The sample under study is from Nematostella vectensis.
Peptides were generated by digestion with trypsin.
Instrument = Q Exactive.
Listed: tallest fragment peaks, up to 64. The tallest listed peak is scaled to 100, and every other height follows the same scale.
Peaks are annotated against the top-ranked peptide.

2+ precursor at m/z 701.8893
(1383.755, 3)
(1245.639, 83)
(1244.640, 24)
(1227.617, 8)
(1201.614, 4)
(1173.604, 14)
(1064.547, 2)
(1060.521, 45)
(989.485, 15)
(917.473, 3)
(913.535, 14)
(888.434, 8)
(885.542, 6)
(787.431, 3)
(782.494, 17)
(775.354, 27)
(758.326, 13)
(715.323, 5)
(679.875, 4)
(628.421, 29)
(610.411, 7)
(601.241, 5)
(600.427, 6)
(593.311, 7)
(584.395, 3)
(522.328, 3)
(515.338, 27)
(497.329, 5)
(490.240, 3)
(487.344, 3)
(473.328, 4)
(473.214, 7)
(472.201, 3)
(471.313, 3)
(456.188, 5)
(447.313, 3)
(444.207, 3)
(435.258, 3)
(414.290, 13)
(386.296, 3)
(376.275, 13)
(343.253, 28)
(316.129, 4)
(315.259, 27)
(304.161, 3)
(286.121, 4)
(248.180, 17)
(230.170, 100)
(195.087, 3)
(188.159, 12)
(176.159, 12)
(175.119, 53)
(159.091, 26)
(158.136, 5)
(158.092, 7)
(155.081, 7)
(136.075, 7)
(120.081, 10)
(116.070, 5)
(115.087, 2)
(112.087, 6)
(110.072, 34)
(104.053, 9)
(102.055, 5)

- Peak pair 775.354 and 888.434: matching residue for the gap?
  gap=113.080; residue=leucine or isoleucine (L/I); residue mass=113.084

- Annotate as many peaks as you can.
  175.119 y1 | 304.161 y2 | 490.240 y3 | 775.354 y6 | 888.434 y7 | 989.485 y8 | 1060.521 y9 | 343.253 b1 | 414.290 b2 | 515.338 b3 | 628.421 b4 | 782.494 b6 | 913.535 b7 | 158.092 y1-17 | 473.214 y3-17 | 758.326 y6-17 | 497.329 b3-18 | 610.411 b4-18 | 315.259 a1 | 386.296 a2 | 487.344 a3 | 600.427 a4 | 885.542 a7 | 155.081 internal PG | 286.121 internal PGM | 316.129 internal WE | 472.201 internal PGMW | 601.241 internal PGMWE | 102.055 Imm-E | 104.053 Imm-M | 112.087 Imm-R-17 | 159.091 Imm-W | 230.170 whole tag

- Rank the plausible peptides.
  [TMT6plex]-IATLPGMWER
Est. probability: 0.99

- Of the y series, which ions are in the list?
  y1, y2, y3, y6, y7, y8 and y9.

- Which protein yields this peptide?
  Aminotransferase class I/classII large domain-containing protein (NEMVEDRAFT_v1g173158, A7SQB8), residues 235 to 244.

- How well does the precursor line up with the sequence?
  Error in ppm: -0.1 (calculated m/z 701.8893).

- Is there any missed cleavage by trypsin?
  Missed sites: 0.